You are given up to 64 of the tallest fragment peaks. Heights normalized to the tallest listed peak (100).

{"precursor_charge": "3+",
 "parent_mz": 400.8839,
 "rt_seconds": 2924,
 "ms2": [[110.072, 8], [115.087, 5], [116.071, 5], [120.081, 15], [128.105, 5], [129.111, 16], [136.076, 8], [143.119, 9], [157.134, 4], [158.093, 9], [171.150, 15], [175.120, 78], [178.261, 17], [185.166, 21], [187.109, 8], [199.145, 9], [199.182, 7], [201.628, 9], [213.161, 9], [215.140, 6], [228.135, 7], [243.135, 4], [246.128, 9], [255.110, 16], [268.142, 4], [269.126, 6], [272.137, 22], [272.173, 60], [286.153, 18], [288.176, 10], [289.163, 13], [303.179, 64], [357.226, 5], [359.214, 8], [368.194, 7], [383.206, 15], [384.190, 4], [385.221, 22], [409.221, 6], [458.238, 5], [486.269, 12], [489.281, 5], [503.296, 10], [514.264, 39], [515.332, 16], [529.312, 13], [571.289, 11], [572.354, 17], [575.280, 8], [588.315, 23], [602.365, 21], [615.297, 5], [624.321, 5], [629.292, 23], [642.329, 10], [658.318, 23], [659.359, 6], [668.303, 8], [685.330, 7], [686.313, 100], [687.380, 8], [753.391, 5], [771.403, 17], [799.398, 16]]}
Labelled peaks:
175.120: y1
303.179: y2
201.628: y3++
515.332: y4
572.354: y5
687.380: y6
272.137: b2
385.221: b3
514.264: b4
629.292: b5
686.313: b6
799.398: b7
158.093: y1-NH3
286.153: y2-NH3
255.110: b2-NH3
368.194: b3-NH3
668.303: b6-H2O
357.226: a3
486.269: a4
658.318: a6
771.403: a7
185.166: int. IV-CO
213.161: int. IV
215.140: int. LE-CO
228.135: int. VQ
243.135: int. LE
Peptide matches:
1. DRLEN(+0.98)GIVQR (0.99)
Elemental formula: C49H85N17O18
Error: +3.3 ppm
Intensity explained: 59%
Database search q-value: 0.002
Source protein: Cysteine desulfurase (RHE_PD00222, Q79BF2)
Position in protein: 270-279
Observed mass: 1199.630 Da
Order not shown by the fragments: D1-R2

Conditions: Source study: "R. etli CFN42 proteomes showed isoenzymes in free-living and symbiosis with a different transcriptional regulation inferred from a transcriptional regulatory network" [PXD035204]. The sample under study is from Rhizobium etli CFN 42. Experimental condition: strain: CFN42; material: bacteroids from root nodules; setting: symbiosis with Phaseolus vulgaris; time: 18 days post-inoculation. Digestion: trypsin. Mass spectrometer: LTQ. Fragmentation method: HCD.